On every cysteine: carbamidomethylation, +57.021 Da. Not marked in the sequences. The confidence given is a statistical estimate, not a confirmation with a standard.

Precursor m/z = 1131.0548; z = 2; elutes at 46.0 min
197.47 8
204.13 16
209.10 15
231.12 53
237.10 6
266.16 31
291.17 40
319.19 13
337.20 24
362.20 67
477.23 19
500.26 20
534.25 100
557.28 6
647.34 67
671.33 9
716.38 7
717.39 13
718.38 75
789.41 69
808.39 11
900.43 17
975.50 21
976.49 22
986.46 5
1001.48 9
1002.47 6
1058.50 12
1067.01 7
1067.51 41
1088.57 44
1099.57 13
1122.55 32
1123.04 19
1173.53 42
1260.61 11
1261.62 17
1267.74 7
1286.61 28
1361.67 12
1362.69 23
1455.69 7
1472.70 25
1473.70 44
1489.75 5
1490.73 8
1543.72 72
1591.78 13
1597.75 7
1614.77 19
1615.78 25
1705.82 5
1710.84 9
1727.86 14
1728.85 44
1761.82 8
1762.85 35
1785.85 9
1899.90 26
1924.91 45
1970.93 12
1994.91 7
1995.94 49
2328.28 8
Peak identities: {"204.13": "y2", "209.10": "internal HA", "266.16": "b2", "291.17": "y3", "319.19": "b3-H2O", "337.20": "b3", "362.20": "y4", "477.23": "y5", "500.26": "b4", "534.25": "y6", "557.28": "b5", "647.34": "y7", "671.33": "b6", "718.38": "y8", "789.41": "y9", "900.43": "b8", "975.50": "y10", "1001.48": "b9", "1058.50": "b10", "1067.01": "y21^2+", "1088.57": "y11", "1122.55": "p-NH3^2+", "1173.53": "b11", "1260.61": "y13", "1261.62": "y13 M+1", "1286.61": "b12", "1361.67": "y14", "1455.69": "b13-NH3", "1472.70": "b13", "1473.70": "b13 M+1", "1489.75": "y15", "1543.72": "b14", "1597.75": "b15-NH3", "1614.77": "b15", "1615.78": "b15 M+1", "1710.84": "b16-NH3", "1727.86": "b16", "1761.82": "y18", "1899.90": "b18", "1924.91": "y19", "1970.93": "b19", "1995.94": "y20"}
Call: KHAYGNTQTGDLWAALGDASGK [99%]
Chemical formula: C98H149N29O33
Mass error: +3.4 ppm
Intensity explained: 77%
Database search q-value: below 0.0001
From protein: Aminopeptidase (SMACR_00380, A0A8S8ZP02)
Protein positions: 528-549
Stretches of unproven order: G21-K22

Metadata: Species of origin: Sordaria macrospora. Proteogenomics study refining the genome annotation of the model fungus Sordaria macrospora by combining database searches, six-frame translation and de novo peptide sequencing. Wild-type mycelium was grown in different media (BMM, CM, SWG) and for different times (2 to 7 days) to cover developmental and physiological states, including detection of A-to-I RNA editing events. Sample details: strain: R19027 (wild type); genotype: wild type; genome: PRJNA391581; material: mycelium; time: 7 days; medium: BMM liquid medium; method: trypsin digestion, pH 8. The enzyme used for digestion was trypsin.